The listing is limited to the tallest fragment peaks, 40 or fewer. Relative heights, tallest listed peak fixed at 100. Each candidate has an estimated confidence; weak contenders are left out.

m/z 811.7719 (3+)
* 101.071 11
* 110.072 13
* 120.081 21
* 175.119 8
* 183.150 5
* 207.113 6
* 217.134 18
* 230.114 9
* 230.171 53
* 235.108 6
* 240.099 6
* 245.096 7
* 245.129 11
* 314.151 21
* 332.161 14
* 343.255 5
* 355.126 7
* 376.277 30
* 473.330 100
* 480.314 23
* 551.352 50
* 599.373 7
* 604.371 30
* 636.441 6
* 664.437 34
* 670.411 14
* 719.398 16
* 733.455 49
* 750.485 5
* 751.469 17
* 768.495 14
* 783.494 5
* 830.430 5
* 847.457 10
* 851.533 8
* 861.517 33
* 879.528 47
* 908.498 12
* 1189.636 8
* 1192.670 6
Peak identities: 101.071 is immonium Q, 110.072 is immonium H, 120.081 is immonium F, 207.113 is internal FS-CO, 217.134 is internal PF-CO, 230.114 is internal TQ, 230.171 is whole tag, 235.108 is internal FS, 245.129 is internal PF, 314.151 is internal PFS-H2O, 332.161 is internal PFS, 376.277 is y1+, 473.330 is y2+, 480.314 is b2+, 551.352 is b3+, 604.371 is y3+, 636.441 is a4+, 664.437 is b4+, 719.398 is y4+, 733.455 is b5-H2O+, 751.469 is b5+, 830.430 is y5-NH3+, 847.457 is y5+, 851.533 is a6+, 861.517 is b6-H2O+, 879.528 is b6+, 1192.670 is b9-H2O+
Best match: [TMT6plex]-HLALSQPFSFTQQDMPK[TMT6plex] (confident, 98%)
Modified residues: a TMT 6/10/11-plex tag on the N-terminus and a TMT 6/10/11-plex tag on K17; Formula: C105[13C]8H175N25[15N]2O30S; Theoretical neutral mass: 2432.2928 Da; Error: +0.4 ppm; Taxon: Homo sapiens; Order not fixed by the main ion series: H1-L2, P7-Q12

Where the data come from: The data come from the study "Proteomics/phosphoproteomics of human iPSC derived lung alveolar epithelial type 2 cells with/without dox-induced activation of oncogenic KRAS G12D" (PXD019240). Derived from Homo sapiens. Recorded for this sample: strain: iPSC line with NKX2-1 GFP and SFTPC tdTomato reporters; material: iPSC-derived alveolar epithelial type 2 cells; genotype: doxycycline-inducible KRAS G12D in AAVS1; extract: whole proteome; tmt mix: doxycycline vs vehicle. Cleaved with trypsin. Acquired on Q Exactive HF-X. Processing: isotope clusters collapsed and converted to charge 1; other peaks left as measured.